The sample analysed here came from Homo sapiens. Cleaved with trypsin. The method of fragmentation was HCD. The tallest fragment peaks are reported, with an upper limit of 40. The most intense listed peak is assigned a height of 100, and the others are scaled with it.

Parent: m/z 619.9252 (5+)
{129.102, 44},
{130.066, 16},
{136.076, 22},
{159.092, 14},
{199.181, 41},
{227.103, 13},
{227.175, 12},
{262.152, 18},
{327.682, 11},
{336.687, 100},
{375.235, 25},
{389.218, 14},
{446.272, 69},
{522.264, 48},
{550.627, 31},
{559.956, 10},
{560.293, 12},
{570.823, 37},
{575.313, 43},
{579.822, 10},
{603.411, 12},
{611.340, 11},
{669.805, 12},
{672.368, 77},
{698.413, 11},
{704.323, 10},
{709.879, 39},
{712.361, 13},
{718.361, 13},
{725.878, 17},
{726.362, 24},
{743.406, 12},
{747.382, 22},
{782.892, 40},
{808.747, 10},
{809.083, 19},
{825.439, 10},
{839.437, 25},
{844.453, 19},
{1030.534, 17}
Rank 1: LIKEDVYLSHDHNIPYKWTAPEALSR (99%)
PTMs: none
Formula: C142H215N37O41
Theoretical neutral mass: 3094.5876 Da
Source protein: Protein-tyrosine kinase 6 (PTK6, Q13882)
Position in protein: 336-361
Species: Homo sapiens
Measured neutral mass: 3094.590 Da
Peak identities: 136.076 (Y immonium); 159.092 (W immonium); 199.181 (a2); 227.103 (PE internal); 227.175 (b2); 262.152 (y2); 327.682 (y6-H2O^2); 336.687 (y6^2); 375.235 (y3); 389.218 (PYK internal); 446.272 (y4); 522.264 (b13^3); 559.956 (b14^3); 560.293 (b14^3+i); 575.313 (y5); 579.822 (y10^2); 672.368 (y6); 698.413 (b6); 709.879 (y12^2); 725.878 (b12^2); 743.406 (y7); 747.382 (PYKWTA internal); 782.892 (b13^2); 808.747 (b20^3); 809.083 (b20^3+i); 839.437 (b14^2); 844.453 (y8); 1030.534 (y9)